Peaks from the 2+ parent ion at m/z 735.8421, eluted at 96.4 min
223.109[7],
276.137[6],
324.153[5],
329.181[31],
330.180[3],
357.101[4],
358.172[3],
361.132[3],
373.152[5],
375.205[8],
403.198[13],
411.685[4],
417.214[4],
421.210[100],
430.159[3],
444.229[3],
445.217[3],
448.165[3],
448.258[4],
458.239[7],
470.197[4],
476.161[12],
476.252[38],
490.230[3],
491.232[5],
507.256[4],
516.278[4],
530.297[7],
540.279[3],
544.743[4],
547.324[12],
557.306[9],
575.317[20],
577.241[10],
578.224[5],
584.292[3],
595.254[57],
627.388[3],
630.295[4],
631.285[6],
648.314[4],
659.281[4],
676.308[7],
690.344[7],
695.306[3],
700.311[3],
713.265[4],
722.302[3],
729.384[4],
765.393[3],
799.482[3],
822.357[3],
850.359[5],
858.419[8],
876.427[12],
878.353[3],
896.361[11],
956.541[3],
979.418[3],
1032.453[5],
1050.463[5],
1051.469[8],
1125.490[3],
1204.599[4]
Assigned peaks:
y2	223.109
y3	324.153
y4	421.210
y5	595.254
y7	896.361
b3	329.181
b4	476.252
b5	575.317
b6	690.344
b7	876.427
b8	1050.463
y4-H2O	403.198
y5-H2O	577.241
y7-H2O	878.353
b4-H2O	458.239
b5-H2O	557.306
b7-H2O	858.419
b8-H2O	1032.453
a4	448.258
a5	547.324
internal-WC(pam)	361.132
internal-C(pam)PT	373.152
internal-QFV	375.205
internal-DWC(pam)	476.161
internal-QFVD	490.230
Peptide call: SIQFVDWC(pam)PTGF
Match confidence: 99%
Other possibilities: none
Modified residues: propionamide on C8 | Monoisotopic mass: 1469.6649 Da | Backbone bonds with an ion: 8 of 11 | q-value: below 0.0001 | Neutral mass: 1469.670 Da | Cleavage: one end was not made by the enzyme

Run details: Sample: Homo sapiens. Sample conditions: material: cerebral cortex; clinical group: chronic traumatic encephalopathy; extract: sarkosyl-insoluble fraction. Protein cleavage by trypsin. These spectra were measured on timsTOF Pro.